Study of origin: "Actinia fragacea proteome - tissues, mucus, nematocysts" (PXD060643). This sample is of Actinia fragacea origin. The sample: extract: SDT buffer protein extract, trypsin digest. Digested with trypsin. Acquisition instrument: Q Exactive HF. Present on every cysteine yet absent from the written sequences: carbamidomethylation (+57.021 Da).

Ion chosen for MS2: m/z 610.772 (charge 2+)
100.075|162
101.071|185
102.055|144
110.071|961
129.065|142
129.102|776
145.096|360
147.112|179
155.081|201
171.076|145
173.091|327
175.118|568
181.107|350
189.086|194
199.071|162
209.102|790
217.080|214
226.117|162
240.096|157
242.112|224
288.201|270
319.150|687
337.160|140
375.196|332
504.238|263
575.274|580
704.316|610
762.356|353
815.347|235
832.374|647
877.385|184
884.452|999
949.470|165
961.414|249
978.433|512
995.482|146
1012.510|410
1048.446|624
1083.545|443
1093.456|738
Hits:
1. ATSEQEAEAER (prob. 99%)
Formula: C47H77N15O23
Theoretical neutral mass: 1219.5317 Da
Bond coverage: 8 of 10
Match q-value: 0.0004
Protein: E1 ubiquitin-activating enzyme (LOC116294644, A0A6P8HP33)
Position in protein: 811-821
Cleavage: one end was not made by the enzyme
Order not shown by the fragments: A1-T2, A9-E10
Fragment assignments:
100.075|162 [unknown]
101.071|185 [imm. Q]
102.055|144 [imm. E]
110.071|961 [unknown]
129.065|142 [unknown]
129.102|776 [unknown]
145.096|360 [a2]
147.112|179 [unknown]
155.081|201 [b2-18]
171.076|145 [unknown]
173.091|327 [b2]
175.118|568 [y1]
181.107|350 [unknown]
189.086|194 [unknown]
199.071|162 [unknown]
209.102|790 [unknown]
217.080|214 [unknown]
226.117|162 [unknown]
240.096|157 [unknown]
242.112|224 [b3-18]
288.201|270 [unknown]
319.150|687 [unknown]
337.160|140 [unknown]
375.196|332 [y3]
504.238|263 [y4]
575.274|580 [y5]
704.316|610 [y6]
762.356|353 [unknown]
815.347|235 [y7-17]
832.374|647 [y7]
877.385|184 [unknown]
884.452|999 [unknown]
949.470|165 [unknown]
961.414|249 [y8]
978.433|512 [unknown]
995.482|146 [unknown]
1012.510|410 [unknown]
1048.446|624 [y9]
1083.545|443 [unknown]
1093.456|738 [unknown]